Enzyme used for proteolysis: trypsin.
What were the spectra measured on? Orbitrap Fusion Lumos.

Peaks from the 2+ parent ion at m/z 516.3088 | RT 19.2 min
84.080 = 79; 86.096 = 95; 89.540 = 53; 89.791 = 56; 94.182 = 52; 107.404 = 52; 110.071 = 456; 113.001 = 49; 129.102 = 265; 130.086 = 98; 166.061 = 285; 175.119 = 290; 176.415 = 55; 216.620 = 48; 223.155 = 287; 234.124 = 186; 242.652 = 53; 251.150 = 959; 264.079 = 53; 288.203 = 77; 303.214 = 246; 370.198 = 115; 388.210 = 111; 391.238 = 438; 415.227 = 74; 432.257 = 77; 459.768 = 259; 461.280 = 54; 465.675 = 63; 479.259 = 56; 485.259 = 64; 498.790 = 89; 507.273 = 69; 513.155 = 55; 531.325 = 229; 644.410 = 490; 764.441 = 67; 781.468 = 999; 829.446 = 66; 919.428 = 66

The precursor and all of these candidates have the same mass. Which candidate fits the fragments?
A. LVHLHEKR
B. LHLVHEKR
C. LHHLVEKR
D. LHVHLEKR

Final answer: C, LHHLVEKR. Ion matches (b and y): 4 for A, 7 for B, 10 for C and 7 for D.

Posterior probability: 0.99
Annotated peaks: 84.08 is K-NH3 immonium, 86.10 is L/I immonium, 110.07 is H immonium, 175.12 is y1, 223.16 is a2, 251.15 is b2, 303.21 is y2, 370.20 is b3-H2O, 388.21 is b3, 391.24 is y6 2+, 415.23 is y3-NH3, 432.26 is y3, 459.77 is y7 2+, 479.26 is internal HLVE, 531.33 is y4, 644.41 is y5, 764.44 is y6-NH3, 781.47 is y6